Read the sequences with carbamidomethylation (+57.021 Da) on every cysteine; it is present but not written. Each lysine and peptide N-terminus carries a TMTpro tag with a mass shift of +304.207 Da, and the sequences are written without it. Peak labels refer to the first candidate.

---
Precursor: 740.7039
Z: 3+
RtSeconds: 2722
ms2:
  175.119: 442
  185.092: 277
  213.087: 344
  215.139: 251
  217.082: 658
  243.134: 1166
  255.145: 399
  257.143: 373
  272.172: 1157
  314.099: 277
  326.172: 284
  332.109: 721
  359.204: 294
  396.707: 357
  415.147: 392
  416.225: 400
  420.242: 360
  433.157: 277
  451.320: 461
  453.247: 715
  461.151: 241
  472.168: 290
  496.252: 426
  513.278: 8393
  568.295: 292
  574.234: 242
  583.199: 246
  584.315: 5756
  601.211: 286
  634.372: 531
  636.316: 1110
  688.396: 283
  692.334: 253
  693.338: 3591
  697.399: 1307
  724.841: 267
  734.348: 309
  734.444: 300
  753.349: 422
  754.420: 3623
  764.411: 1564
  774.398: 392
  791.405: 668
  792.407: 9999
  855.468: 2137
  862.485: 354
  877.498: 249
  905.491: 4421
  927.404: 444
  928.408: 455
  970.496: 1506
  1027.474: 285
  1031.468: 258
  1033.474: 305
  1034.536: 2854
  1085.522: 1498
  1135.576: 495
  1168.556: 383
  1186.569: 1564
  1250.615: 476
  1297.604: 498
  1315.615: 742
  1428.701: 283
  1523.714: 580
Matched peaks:
175.119  y1+
272.172  y2+
359.204  y3+
416.225  y4+
513.278  y5+
257.143  y5++
584.315  y6+
697.399  y7+
754.420  y8+
855.468  y9+
970.496  y10+
1085.522  y11+
1186.569  y12+
1315.615  y13+
1428.701  y14+
420.242  b1+
636.316  b3+
693.338  b4+
792.407  b5+
905.491  b6+
1034.536  b7+
1135.576  b8+
1250.615  b9+
1523.714  b12+
255.145  y2-NH3+
496.252  y5-NH3+
1168.556  y12-H2O+
1297.604  y13-H2O+
774.398  b5-H2O+
764.411  a5+
877.498  a6+
185.092  SP internal
215.139  LE-CO internal
217.082  TD internal
243.134  LE internal
314.099  TDD-H2O internal
332.109  TDD internal
433.157  TDDT internal
461.151  ETDD internal
Possible identities:
1) DTDGVLETDDTGIAPGSPR (99%)
Chemical formula: C86[13C]7H151N23[15N]2O37 | Monoisotopic mass: 2219.0878 Da | Error: +0.9 ppm | Bond coverage: 17 of 18 | Order taken from the database: T2-D3

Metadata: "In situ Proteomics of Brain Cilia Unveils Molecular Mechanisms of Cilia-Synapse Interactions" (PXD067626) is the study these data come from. Sample: Mus musculus. The protein sample was treated with trypsin for digestion. Fragmentation type: HCD.